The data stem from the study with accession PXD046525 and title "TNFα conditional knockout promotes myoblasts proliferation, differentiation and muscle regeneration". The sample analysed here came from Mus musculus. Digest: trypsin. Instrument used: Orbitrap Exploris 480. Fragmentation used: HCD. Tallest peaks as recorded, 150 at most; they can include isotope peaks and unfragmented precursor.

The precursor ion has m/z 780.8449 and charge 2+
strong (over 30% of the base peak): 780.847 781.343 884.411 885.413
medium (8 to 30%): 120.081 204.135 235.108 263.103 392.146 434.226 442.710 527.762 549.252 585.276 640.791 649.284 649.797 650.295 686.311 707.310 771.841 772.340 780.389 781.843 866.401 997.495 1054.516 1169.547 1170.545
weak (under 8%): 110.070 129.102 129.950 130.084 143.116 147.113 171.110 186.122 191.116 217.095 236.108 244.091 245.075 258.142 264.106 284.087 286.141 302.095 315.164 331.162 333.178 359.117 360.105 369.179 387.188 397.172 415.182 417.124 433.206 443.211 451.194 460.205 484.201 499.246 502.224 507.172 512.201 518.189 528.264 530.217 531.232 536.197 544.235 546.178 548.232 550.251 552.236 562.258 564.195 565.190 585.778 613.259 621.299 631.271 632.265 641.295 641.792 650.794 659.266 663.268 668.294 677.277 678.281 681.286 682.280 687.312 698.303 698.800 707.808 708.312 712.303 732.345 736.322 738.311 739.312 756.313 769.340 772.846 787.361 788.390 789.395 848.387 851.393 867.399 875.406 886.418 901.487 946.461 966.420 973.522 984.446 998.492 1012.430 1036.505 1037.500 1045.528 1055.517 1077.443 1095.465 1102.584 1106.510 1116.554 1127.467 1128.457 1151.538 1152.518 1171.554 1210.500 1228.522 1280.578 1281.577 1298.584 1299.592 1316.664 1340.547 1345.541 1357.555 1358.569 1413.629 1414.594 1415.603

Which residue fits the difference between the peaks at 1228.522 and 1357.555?
Taking the difference yields 129.033, in agreement with glutamate (E), residue mass 129.043.

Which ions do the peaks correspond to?
ion	m/z
y8	884.41
prec²⁺	780.85
prec²⁺+i	781.34
y8+i	885.41
b2	263.10
y11	1169.55
Imm-F	120.08
y12²⁺	649.80
y10	1054.52
y2	204.14
y12-H2O²⁺	640.79
a2	235.11
y11²⁺	585.28
y12²⁺+i	650.30
y8²⁺	442.71
y11+i	1170.55
y6	686.31
y13²⁺	707.31
y8-H2O	866.40
prec²⁺+2i	781.84
y10²⁺	527.76
y5	549.25
prec-H2O²⁺	771.84
y9	997.50
y4	434.23
a6	649.28
b3	392.15
prec-H2O²⁺+i	772.34
y12	1298.58
y12-H2O²⁺+i	641.30
y1-H2O	129.10
y10+i	1055.52
b5	564.20
y11²⁺+i	585.78
internal PTHDTE	681.29
b6	677.28
y7	787.36
y13²⁺+i	707.81
b4	507.17
internal DE	245.08
b12	1357.56
y1	147.11
internal PTHD	451.19
b12+i	1358.57
b10	1127.47
y10²⁺+i	528.26
y12+i	1299.59
y8²⁺+i	443.21
y9+i	998.49
y12-H2O	1280.58
y11-H2O	1151.54
y6+i	687.31
y8+2i	886.42
y3	333.18
internal EN[Deamidated]GL	415.18
y11-NH3	1152.52
y13-H2O²⁺	698.30
b7-H2O	756.31
internal DEN[Deamidated]G	417.12
b6-H2O	659.27
b2+i	264.11
internal N[Deamidated]GL	286.14
y8-H2O+i	867.40
b5-H2O	546.18
y3-H2O	315.16
prec-H2O²⁺+2i	772.85
y5+i	550.25
y11+2i	1171.55
y1-NH3	130.08
b9	1012.43
Imm-H	110.07
y12-H2O+i	1281.58
b11	1228.52
internal DEN[Deamidated]	360.11
y12-H2O²⁺+2i	641.79
a9	984.45
y6-H2O	668.29
y13²⁺+2i	708.31
b11-H2O	1210.50
y13-H2O²⁺+i	698.80
b6+i	678.28
y10-NH3	1037.50
a5	536.20
y12²⁺+2i	650.79
y10-H2O	1036.51

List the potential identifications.
FDEN[Deamidated]GLPTHDTEGK - near certain, 99%

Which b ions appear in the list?
b2, b3, b4, b5, b6, b9, b10, b11 and b12.